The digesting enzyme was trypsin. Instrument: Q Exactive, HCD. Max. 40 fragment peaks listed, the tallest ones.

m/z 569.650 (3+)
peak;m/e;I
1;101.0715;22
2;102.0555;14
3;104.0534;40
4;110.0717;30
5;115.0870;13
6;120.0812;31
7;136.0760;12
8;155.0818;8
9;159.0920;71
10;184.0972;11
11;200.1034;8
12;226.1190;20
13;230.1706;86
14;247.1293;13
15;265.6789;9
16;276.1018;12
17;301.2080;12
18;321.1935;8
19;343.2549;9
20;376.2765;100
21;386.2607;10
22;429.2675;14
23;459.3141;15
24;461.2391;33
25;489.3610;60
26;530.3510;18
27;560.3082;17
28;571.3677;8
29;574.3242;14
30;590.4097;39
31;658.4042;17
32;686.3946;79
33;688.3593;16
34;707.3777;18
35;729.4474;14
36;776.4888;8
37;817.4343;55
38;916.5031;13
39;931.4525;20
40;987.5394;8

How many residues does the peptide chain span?
Peptide length = 10 residues.

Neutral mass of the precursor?
1705.928 Da. Working: subtract the proton mass 1.00728 from the m/z, then multiply by 3.

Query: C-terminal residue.
Lysine (K).

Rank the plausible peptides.
(+229.16)-AC(+57.02)LNENWTLK(+229.16)
Estimated confidence: 0.99

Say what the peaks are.
376.2765	y1 +K(+229.16)
489.3610	y2 +L
590.4097	y3 +T
776.4888	y4 +W
301.2080	b1 +(+229.16)-A
461.2391	b2 +C(+57.02)
574.3242	b3 +L
931.4525	b6 +NEN
102.0555	immonium E
159.0920	immonium W
230.1706	tag ion

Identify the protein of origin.
Protein canopy homolog 3 (CNPY3, I3JGE7), residues 190 to 199.

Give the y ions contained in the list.
y1, y2, y3 and y4.

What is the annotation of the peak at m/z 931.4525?
The ion b6 accounts for m/z 931.4525: the first 6 residues (ACLNEN), charge 1+.